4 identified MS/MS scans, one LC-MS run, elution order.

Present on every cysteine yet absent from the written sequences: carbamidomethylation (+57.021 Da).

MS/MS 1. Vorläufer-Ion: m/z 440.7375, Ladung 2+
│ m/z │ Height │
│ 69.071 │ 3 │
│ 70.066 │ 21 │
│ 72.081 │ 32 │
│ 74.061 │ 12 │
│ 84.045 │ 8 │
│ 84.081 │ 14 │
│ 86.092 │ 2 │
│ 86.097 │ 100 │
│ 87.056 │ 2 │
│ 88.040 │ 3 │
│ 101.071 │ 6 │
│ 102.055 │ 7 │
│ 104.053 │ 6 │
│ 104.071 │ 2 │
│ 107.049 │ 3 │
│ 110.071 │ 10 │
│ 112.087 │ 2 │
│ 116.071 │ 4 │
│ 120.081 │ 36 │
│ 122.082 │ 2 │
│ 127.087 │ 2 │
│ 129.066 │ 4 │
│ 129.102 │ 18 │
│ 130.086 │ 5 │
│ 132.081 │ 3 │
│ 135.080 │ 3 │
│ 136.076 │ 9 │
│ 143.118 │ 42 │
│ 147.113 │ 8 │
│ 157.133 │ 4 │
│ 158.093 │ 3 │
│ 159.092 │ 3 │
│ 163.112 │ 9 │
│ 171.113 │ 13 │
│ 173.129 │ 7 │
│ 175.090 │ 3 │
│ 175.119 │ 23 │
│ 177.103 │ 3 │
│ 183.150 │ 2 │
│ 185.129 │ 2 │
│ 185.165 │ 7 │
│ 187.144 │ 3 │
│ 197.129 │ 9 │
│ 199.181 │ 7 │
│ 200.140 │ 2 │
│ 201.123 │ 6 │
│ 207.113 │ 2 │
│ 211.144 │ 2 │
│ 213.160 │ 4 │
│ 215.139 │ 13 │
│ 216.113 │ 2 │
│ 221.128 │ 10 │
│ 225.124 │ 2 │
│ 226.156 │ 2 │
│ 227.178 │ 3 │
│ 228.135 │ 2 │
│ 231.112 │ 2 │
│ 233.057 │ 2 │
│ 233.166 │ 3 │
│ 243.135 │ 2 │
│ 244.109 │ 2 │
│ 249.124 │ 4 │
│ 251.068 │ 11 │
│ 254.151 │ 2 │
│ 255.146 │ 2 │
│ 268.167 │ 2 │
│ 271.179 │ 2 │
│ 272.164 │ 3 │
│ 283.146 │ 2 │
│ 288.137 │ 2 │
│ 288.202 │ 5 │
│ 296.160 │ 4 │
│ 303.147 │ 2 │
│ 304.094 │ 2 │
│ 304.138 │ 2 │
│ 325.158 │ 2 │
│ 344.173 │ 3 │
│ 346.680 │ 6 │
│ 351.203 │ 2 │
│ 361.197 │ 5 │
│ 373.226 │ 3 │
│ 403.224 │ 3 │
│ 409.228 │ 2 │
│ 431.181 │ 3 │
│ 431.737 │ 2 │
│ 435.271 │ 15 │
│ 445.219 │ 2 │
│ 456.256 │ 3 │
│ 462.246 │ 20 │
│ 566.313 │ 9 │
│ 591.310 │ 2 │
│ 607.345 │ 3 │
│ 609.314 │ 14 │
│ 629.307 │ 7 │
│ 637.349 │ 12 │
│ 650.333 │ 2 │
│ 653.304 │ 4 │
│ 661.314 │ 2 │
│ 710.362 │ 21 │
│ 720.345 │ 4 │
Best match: GLTFTWR (confidence 0.95)
Formula: C42H61N11O10
Neutral mass: 879.460 Da
Annotation:
m/z 175.119: y1+
m/z 361.197: y2+
m/z 462.246: y3+
m/z 609.314: y4+
m/z 710.362: y5+
m/z 171.113: b2+
m/z 272.164: b3+
m/z 158.093: y1-NH3+
m/z 344.173: y2-NH3+
m/z 445.219: y3-NH3+
m/z 346.680: y5-H2O++
m/z 403.224: y6-H2O++
m/z 254.151: b3-H2O+
m/z 143.118: a2+
m/z 431.737: p-H2O++
m/z 187.144: int. LT-CO
m/z 197.129: int. LT-H2O
m/z 215.139: int. LT
m/z 221.128: int. TF-CO
m/z 231.112: int. TF-H2O
m/z 249.124: int. TF
m/z 288.137: int. TW
m/z 74.061: imm T
m/z 86.097: imm L/I
m/z 112.087: imm R-NH3
m/z 120.081: imm F
m/z 159.092: imm W

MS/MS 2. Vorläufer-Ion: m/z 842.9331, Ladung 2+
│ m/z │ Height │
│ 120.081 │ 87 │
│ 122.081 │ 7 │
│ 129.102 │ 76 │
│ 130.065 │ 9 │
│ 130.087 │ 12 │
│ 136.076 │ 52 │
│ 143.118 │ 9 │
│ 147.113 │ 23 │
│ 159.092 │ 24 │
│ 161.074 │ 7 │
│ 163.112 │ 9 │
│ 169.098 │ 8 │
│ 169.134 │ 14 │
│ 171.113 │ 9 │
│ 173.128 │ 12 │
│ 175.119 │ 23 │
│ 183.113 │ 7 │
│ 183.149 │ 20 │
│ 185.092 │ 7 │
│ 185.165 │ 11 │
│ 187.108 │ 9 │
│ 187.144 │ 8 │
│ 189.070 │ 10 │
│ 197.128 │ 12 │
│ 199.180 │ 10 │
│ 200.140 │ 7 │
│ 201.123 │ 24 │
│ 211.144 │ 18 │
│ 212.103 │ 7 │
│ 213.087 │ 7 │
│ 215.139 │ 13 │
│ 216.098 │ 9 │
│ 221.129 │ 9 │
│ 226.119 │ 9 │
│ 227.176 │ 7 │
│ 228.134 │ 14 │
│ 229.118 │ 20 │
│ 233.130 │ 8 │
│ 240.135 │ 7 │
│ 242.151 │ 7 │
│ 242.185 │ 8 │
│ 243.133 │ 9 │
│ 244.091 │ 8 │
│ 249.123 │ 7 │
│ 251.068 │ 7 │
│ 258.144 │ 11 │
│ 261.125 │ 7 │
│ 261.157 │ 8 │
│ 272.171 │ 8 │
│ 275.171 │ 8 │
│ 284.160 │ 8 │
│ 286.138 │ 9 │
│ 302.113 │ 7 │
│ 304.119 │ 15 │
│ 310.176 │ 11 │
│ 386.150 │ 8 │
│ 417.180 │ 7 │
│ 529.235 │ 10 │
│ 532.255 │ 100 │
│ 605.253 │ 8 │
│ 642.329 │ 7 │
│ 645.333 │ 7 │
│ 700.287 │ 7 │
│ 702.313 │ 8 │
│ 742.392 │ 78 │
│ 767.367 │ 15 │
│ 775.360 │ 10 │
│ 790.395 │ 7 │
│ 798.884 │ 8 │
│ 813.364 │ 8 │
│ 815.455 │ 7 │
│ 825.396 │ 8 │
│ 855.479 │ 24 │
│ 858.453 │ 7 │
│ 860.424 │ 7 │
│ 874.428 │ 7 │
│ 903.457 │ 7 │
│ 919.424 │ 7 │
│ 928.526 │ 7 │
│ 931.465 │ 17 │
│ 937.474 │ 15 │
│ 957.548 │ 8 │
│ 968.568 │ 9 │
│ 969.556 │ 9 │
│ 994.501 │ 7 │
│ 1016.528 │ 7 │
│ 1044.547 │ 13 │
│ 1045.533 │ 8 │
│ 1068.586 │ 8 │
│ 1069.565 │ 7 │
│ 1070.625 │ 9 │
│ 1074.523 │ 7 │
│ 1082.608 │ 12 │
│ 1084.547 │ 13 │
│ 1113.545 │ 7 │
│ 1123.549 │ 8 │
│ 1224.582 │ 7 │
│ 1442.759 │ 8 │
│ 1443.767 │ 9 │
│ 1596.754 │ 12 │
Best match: GMIDWNLLPLPCQK (confidence 0.99)
Formula: C76H121N19O20S2
Neutral mass: 1683.852 Da
Annotation:
m/z 147.113: y1+
m/z 275.171: y2+
m/z 532.255: y4+
m/z 645.333: y5+
m/z 742.392: y6+
m/z 855.479: y7+
m/z 968.568: y8+
m/z 1082.608: y9+
m/z 189.070: b2+
m/z 417.180: b4+
m/z 129.102: y1-H2O+
m/z 130.087: y1-NH3+
m/z 258.144: y2-NH3+
m/z 813.364: b7-NH3+
m/z 161.074: a2+
m/z 386.150: int. PCQ
m/z 159.092: imm W

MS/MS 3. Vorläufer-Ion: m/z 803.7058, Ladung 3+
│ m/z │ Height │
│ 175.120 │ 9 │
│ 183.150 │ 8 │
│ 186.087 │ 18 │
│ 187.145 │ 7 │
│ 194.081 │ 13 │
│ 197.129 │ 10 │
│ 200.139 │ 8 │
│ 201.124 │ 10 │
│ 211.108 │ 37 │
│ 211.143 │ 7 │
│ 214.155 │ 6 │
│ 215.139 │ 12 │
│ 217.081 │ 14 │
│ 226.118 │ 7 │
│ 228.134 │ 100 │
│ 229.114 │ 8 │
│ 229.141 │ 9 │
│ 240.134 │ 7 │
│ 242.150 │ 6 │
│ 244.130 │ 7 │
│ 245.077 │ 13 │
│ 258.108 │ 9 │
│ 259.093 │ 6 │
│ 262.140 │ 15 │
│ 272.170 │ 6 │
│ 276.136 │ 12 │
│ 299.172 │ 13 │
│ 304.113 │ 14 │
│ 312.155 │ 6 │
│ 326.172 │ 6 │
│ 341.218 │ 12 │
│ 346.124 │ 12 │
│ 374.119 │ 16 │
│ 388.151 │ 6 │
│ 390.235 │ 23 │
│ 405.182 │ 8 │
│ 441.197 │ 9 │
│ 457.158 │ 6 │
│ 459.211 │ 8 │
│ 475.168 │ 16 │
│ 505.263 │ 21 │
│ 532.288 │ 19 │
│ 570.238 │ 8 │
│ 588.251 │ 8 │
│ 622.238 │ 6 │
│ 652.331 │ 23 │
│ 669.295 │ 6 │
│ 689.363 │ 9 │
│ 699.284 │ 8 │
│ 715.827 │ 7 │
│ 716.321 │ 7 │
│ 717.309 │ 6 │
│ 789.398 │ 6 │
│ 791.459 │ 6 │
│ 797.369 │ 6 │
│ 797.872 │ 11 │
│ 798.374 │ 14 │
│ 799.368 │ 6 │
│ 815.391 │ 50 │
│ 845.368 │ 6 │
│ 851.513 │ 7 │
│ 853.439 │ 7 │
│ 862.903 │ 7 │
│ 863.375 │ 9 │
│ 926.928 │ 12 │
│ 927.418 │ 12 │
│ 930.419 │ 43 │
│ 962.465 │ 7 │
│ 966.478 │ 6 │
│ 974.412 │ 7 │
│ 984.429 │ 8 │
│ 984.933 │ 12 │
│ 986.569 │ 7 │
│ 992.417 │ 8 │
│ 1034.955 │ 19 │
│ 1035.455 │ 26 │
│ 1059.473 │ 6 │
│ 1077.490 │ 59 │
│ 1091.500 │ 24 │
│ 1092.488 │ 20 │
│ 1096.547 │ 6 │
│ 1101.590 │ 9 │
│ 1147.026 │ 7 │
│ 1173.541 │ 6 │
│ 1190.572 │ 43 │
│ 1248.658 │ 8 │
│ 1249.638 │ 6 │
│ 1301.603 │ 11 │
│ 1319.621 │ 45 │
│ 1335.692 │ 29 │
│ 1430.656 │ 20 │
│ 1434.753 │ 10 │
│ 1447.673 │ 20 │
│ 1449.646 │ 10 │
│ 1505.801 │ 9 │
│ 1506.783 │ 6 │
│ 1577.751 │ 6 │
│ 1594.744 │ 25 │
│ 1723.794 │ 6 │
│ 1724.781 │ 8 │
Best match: VQLTDEEFQELFDYFDKDK (confidence 0.99)
Formula: C110H157N23O38
Neutral mass: 2408.096 Da
Annotation:
m/z 262.140: y2+
m/z 390.235: y3+
m/z 505.263: y4+
m/z 652.331: y5+
m/z 930.419: y7+
m/z 1077.490: y8+
m/z 1190.572: y9+
m/z 1319.621: y10+
m/z 1447.673: y11+
m/z 797.872: y12++
m/z 1723.794: y13+
m/z 926.928: y14++
m/z 984.429: y15++
m/z 1034.955: y16++
m/z 1091.500: y17++
m/z 228.134: b2+
m/z 341.218: b3+
m/z 1594.744: b13+
m/z 244.130: y2-H2O+
m/z 798.374: y6-NH3+
m/z 1059.473: y8-H2O+
m/z 1173.541: y9-NH3+
m/z 1301.603: y10-H2O+
m/z 1430.656: y11-NH3+
m/z 715.827: y11-NH3++
m/z 1147.026: y18-NH3++
m/z 211.108: b2-NH3+
m/z 797.369: b7-H2O+
m/z 200.139: a2+
m/z 187.145: int. LT-CO
m/z 197.129: int. LT-H2O
m/z 214.155: int. QL-CO
m/z 215.139: int. LT
m/z 217.081: int. TD
m/z 242.150: int. QL
m/z 245.077: int. DE
m/z 258.108: int. QE
m/z 259.093: int. EE
m/z 276.136: int. FQ
m/z 346.124: int. TDE
m/z 374.119: int. DEE
m/z 459.211: int. LTDE
m/z 475.168: int. TDEE
m/z 984.933: y15++ M+1
m/z 1035.455: y16++ M+1

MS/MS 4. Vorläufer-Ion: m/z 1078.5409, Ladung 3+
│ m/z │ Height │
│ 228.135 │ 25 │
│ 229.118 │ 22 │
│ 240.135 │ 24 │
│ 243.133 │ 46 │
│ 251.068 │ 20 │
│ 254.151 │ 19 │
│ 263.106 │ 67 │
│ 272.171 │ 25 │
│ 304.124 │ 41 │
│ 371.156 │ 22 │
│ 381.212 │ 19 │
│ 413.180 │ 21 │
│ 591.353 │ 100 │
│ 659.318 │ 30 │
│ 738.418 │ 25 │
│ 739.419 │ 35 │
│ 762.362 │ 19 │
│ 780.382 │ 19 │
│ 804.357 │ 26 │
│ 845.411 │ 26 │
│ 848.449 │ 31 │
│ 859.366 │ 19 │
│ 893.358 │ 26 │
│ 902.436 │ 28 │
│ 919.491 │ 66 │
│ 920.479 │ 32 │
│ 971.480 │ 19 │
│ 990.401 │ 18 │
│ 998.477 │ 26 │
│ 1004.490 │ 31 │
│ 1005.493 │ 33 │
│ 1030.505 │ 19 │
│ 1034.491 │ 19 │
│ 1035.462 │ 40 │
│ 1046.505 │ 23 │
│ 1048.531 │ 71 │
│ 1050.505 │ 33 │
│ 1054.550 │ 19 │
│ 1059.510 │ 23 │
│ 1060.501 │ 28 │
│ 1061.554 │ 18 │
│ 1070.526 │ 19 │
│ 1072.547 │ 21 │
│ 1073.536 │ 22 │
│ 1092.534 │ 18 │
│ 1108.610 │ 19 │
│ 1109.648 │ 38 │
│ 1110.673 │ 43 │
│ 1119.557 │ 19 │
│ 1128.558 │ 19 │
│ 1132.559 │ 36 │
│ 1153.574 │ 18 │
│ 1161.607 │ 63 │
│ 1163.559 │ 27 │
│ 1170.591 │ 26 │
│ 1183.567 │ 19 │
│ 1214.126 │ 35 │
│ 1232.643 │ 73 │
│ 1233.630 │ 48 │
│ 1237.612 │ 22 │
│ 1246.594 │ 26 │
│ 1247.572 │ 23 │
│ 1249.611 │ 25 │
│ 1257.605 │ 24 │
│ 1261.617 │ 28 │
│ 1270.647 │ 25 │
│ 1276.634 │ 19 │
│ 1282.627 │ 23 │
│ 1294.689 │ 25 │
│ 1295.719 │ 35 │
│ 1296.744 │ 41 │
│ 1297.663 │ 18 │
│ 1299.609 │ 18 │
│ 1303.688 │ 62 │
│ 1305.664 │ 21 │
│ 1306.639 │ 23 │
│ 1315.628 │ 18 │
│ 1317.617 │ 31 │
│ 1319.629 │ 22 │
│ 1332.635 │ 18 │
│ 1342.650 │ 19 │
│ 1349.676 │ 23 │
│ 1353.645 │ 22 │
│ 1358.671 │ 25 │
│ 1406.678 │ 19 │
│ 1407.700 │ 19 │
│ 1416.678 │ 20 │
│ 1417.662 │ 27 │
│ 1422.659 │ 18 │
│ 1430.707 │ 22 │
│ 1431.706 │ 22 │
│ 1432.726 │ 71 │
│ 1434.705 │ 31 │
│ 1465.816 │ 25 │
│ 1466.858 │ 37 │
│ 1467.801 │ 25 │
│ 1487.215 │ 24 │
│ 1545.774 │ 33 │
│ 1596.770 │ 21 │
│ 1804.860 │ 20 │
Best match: LEFEKDELQNALEEIEAALEAEESKVTR (confidence 0.99)
Formula: C139H225N35O53
Neutral mass: 3232.601 Da
Annotation:
m/z 848.449: y7+
m/z 919.491: y8+
m/z 1048.531: y9+
m/z 1161.607: y10+
m/z 1232.643: y11+
m/z 1303.688: y12+
m/z 1432.726: y13+
m/z 902.436: y16++
m/z 243.133: b2+
m/z 762.362: b6+
m/z 1004.490: b8+
m/z 1132.559: b9+
m/z 1246.594: b10+
m/z 1317.617: b11+
m/z 659.318: b11++
m/z 1430.707: b12+
m/z 780.382: b13++
m/z 1030.505: y9-H2O+
m/z 1349.676: y24-NH3++
m/z 1487.215: y26-H2O++
m/z 1299.609: b11-H2O+
m/z 1249.611: b22-NH3++
m/z 1072.547: p-H2O+++
m/z 1005.493: b8+ M+1
m/z 1431.706: b12+ M+1

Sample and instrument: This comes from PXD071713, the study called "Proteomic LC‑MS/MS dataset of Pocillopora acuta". Sample source (organism): Pocillopora acuta. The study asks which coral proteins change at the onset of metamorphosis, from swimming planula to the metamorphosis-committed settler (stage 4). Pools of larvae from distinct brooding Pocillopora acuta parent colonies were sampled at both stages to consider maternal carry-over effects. Pools of 10 larvae extracted with TFA and neutralised with Tris, reduced (TCEP), alkylated (chloroacetamide), trypsin-digested and C18-desalted. NanoLC on CSH C18 with a 45 min gradient, Q Exactive HF, positive ESI, Top20 DDA. Experimental condition: material: whole larvae (pool of 10); time: stage 4 settler. The digestion used trypsin. Acquired on Q Exactive HF with HCD.